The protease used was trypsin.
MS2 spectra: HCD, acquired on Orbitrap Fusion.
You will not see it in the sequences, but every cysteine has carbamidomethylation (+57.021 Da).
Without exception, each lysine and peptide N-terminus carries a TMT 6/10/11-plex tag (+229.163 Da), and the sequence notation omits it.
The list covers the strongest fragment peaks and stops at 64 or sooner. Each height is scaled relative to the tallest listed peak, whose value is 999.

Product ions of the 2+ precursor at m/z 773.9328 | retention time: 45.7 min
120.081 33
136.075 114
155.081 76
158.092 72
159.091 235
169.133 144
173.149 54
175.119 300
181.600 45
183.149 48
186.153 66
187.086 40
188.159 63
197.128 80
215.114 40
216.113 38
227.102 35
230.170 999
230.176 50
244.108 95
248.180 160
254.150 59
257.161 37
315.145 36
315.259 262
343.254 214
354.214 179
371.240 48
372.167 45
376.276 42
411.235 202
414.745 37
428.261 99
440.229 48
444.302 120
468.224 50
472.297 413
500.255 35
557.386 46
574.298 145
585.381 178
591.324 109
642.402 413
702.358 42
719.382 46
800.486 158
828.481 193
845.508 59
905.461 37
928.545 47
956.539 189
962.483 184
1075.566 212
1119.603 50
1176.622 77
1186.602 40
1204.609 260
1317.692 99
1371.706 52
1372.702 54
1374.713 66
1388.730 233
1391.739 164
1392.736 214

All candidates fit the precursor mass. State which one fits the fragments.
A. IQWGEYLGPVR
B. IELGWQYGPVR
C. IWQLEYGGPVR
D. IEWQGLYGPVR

Choice B, IELGWQYGPVR. Matched b and y ions by option: 7 for A, 17 for B, 7 for C and 11 for D.

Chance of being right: 0.99
Interpreted peaks: 136.075 [imm(Y)]; 155.081 [int. GP]; 158.092 [y1-NH3]; 159.091 [imm(W)]; 169.133 [int. PV-CO]; 175.119 [y1]; 197.128 [int. PV]; 216.113 [int. GW-CO]; 230.170 [intact tag]; 244.108 [int. GW]; 254.150 [int. GPV]; 257.161 [y2-NH3]; 315.145 [int. WQ]; 315.259 [a1]; 343.254 [b1]; 354.214 [y3-NH3]; 371.240 [y3]; 372.167 [int. GWQ]; 411.235 [y4-NH3]; 428.261 [y4]; 444.302 [a2]; 472.297 [b2]; 557.386 [a3]; 574.298 [y5-NH3]; 585.381 [b3]; 591.324 [y5]; 642.402 [b4]; 702.358 [y6-NH3]; 719.382 [y6]; 800.486 [a5]; 828.481 [b5]; 905.461 [y7]; 928.545 [a6]; 956.539 [b6]; 962.483 [y8]; 1075.566 [y9]; 1119.603 [b7]; 1176.622 [b8]; 1186.602 [y10-H2O]; 1204.609 [y10]